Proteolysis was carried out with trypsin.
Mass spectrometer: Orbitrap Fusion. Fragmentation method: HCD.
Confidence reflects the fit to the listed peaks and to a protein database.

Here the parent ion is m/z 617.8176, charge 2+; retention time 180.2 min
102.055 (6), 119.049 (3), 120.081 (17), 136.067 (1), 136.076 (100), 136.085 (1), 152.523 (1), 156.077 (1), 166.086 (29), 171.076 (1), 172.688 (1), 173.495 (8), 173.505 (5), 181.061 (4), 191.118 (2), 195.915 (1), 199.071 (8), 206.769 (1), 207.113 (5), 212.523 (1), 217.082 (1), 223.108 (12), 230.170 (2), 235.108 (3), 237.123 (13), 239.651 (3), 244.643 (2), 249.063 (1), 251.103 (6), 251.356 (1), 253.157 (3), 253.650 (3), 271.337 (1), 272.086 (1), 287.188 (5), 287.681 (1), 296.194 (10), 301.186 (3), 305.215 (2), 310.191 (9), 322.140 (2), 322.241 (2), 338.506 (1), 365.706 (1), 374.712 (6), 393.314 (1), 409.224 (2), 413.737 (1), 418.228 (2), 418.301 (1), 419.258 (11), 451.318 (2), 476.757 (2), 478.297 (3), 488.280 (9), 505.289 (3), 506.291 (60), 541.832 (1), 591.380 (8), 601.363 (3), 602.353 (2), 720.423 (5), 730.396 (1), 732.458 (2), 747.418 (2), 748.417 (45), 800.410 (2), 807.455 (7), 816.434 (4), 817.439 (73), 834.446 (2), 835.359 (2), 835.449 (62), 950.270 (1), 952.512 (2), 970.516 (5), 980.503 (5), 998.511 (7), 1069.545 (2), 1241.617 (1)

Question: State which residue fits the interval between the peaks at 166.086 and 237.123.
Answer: gap=71.037; residue=alanine (A); residue mass=71.037

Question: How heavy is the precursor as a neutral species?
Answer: Neutral mass: 1233.621 Da; formula: (m/z − 1.00728) × 2.

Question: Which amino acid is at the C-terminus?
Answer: Phenylalanine, symbol F.

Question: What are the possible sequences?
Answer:
  [TMTpro]-NSLESYAF (prob. 0.99)

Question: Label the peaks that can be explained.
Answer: 136.076: immonium Y; 817.439: b5-18; 835.449: b5; 506.291: b2; 748.417: b4; 166.086: y1; 120.081: immonium F; 237.123: y2; 223.108: internal SY-28; 419.258: b1; 488.280: b2-18; 199.071: internal ES-18; 591.380: a3; 998.511: b6; 807.455: a5; 102.055: immonium E; 251.103: internal SY; 720.423: a4; 207.113: internal YA-28; 970.516: a6; 980.503: b6-18; 235.108: internal YA; 601.363: b3-18; 478.297: a2; 305.215: whole tag; 1069.545: b7; 322.140: internal SYA; 602.353: b3-17; 217.082: internal ES

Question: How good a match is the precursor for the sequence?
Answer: With a calculated m/z of 617.8174, the error comes to +0.4 ppm.

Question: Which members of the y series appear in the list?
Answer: y1 and y2.

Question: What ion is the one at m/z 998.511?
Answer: The annotation at m/z 998.511 is b6, which stands for the first 6 residues (NSLESY), charge 1+.